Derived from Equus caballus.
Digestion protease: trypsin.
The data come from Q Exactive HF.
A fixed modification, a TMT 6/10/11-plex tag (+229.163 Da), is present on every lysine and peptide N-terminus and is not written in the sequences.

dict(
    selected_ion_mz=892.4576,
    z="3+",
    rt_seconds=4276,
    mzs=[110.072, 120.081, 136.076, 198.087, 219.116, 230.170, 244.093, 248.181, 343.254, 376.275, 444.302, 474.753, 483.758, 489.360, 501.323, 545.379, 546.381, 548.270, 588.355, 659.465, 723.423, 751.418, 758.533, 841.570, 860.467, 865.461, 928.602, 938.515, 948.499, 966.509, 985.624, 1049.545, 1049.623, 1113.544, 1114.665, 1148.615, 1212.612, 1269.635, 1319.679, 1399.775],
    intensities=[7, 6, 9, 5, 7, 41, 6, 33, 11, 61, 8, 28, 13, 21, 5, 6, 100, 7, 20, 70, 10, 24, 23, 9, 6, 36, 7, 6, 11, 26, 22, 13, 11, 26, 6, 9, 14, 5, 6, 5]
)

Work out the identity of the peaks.
376.28 is y1+ +K | 489.36 is y2+ +L | 546.38 is y3+ +G | 659.47 is y4+ +L | 758.53 is y5+ +V | 1049.62 is y8+ +GSM(ox) | 343.25 is b1+ +L | 444.30 is b2+ +T | 501.32 is b3+ +G | 588.36 is b4+ +S | 751.42 is b5+ +Y | 865.46 is b6+ +N | 966.51 is b7+ +T | 1113.54 is b8+ +M(ox) | 1212.61 is b9+ +V | 1269.64 is b10+ +G | 841.57 is y6-CH4SO+ | 928.60 is y7-CH4SO+ | 985.62 is y8-CH4SO+ | 1114.67 is y9-CH4SO+ | 1399.78 is y12-CH4SO+ | 948.50 is b7-H2O+ | 1049.55 is b8-CH4SO+ | 1148.62 is b9-CH4SO+ | 1319.68 is b11-CH4SO+ | 723.42 is a5+ | 938.52 is a7+ | 244.09 is internal NE | 136.08 is Imm-Y | 230.17 is cleaved tag

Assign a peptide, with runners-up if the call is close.
LTGSYNTM(ox)VGNNEGSM(ox)VLGLK
Assignment confidence: 99%

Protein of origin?
Sorting and assembly machinery component 50 homolog (SAMM50, F6WBL7), residues 128 to 148.

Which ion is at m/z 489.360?
That peak, m/z 489.360, is y2+: the last 2 residues (LK), charge 1+.

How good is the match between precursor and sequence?
Error in ppm: -7.5 (calculated m/z 892.4643).

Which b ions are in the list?
b1, b2, b3, b4, b5, b6, b7, b8, b9 and b10.